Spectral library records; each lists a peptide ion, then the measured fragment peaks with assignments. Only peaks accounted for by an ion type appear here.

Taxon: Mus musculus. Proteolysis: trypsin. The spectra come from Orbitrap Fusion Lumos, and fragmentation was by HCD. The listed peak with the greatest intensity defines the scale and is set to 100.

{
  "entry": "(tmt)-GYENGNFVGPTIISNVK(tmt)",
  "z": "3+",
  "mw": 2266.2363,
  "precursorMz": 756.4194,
  "MZ": [120.081, 155.081, 171.113, 181.097, 199.108, 230.170, 238.118, 256.129, 287.192, 294.181, 312.191, 376.276, 422.261, 450.255, 475.344, 579.298, 589.388, 659.394, 676.419, 693.341, 750.362, 772.474, 789.503, 836.409, 847.380, 864.405, 902.586, 983.478, 1003.635, 1011.473, 1082.546, 1093.517, 1100.687, 1110.542, 1140.689, 1150.538, 1151.536, 1157.710, 1158.712, 1167.563, 1347.652],
  "abundance": [41, 7, 4, 12, 9, 25, 25, 16, 5, 6, 3, 57, 7, 16, 26, 27, 25, 5, 82, 14, 21, 3, 56, 15, 6, 100, 13, 34, 8, 70, 11, 5, 8, 44, 4, 3, 3, 16, 17, 28, 3],
  "assignment": ["Imm-F", "int GP", "int PT-CO", "int PT-H2O", "int PT", "tag ion", "int GPT-H2O", "int GPT", "b1", "int PTI-H2O", "int PTI", "y1", "a2", "b2", "y2", "b3", "y3", "y4-NH3", "y4", "b4", "b5", "y5-NH3", "y5", "a6", "b6-NH3", "b6", "y6", "a7", "y7", "b7", "a8", "b8-NH3", "y8", "b8", "y9-NH3", "b9-NH3", "b9-NH3 M+1", "y9", "y9 M+1", "b9", "b11-H2O"]
}
Confidence in the match: 99%

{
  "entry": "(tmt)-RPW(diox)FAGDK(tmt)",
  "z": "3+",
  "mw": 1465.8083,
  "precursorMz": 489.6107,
  "MZ": [120.081, 230.170, 246.156, 342.195, 351.200, 376.276, 386.270, 466.297, 473.292, 483.323, 491.302, 546.277, 548.324, 619.361, 684.366, 701.394, 766.428],
  "abundance": [51, 76, 6, 7, 14, 100, 9, 11, 31, 11, 14, 15, 65, 38, 32, 8, 23],
  "assignment": ["Imm-F", "tag ion", "y2²⁺", "b3-H2O²⁺", "b3²⁺", "y1", "b1", "b2-NH3", "y2-H2O", "b2", "y2", "b7²⁺", "y3", "y4", "b3-NH3", "b3", "y5"]
}
Confidence in the match: 90%

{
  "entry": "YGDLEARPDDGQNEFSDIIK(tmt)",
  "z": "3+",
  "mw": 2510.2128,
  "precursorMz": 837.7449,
  "MZ": [120.081, 136.076, 193.097, 216.098, 221.092, 226.082, 230.170, 243.134, 244.093, 328.114, 332.124, 336.119, 350.135, 376.276, 470.273, 489.360, 513.194, 602.444, 717.471, 777.391, 786.492, 804.503, 805.384, 951.571, 1017.464, 1080.613, 1132.490, 1189.514, 1289.576, 1290.578, 1317.571, 1318.572, 1431.614, 1532.664, 1533.665, 1560.655, 1561.658],
  "abundance": [20, 43, 4, 3, 7, 7, 28, 4, 7, 4, 3, 37, 6, 85, 3, 100, 3, 40, 31, 4, 4, 52, 21, 26, 12, 4, 22, 11, 8, 10, 15, 16, 5, 6, 9, 6, 10],
  "assignment": ["Imm-F", "Imm-Y", "a2", "int NE-CO", "b2", "int NE-H2O", "tag ion", "int LE", "int NE", "int PDD", "int FSD-H2O", "b3", "int FSD", "y1", "int LEAR", "y2", "int PDDGQ", "y3", "y4", "a7", "y5-H2O", "y5", "b7", "y6", "b9", "y7", "b10", "b11", "a12", "a12 M+1", "b12", "b12 M+1", "b13", "a14", "a14 M+1", "b14", "b14 M+1"]
}
Confidence in the match: 99%

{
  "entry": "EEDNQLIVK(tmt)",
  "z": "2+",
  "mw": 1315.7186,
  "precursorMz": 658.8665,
  "MZ": [230.077, 230.170, 231.097, 241.082, 243.109, 259.093, 341.109, 356.109, 356.193, 358.136, 359.119, 376.276, 470.152, 471.135, 475.344, 487.178, 488.162, 570.417, 588.428, 598.210, 599.194, 616.220, 701.511, 711.293, 712.278, 812.543, 829.570, 943.611],
  "abundance": [10, 15, 6, 15, 5, 3, 11, 9, 2, 8, 2, 62, 11, 3, 100, 5, 5, 2, 81, 12, 5, 4, 40, 3, 3, 8, 6, 2],
  "assignment": ["int DN", "tag ion", "a2", "b2-H2O", "int NQ", "b2", "int EDN-H2O", "b3-H2O", "int NQL", "int DNQ", "int EDN", "y1", "b4-H2O", "b4-NH3", "y2", "int EDNQ", "b4", "y3-H2O", "y3", "b5-H2O", "b5-NH3", "b5", "y4", "b6-H2O", "b6-NH3", "y5-NH3", "y5", "y6"]
}
Confidence in the match: 99%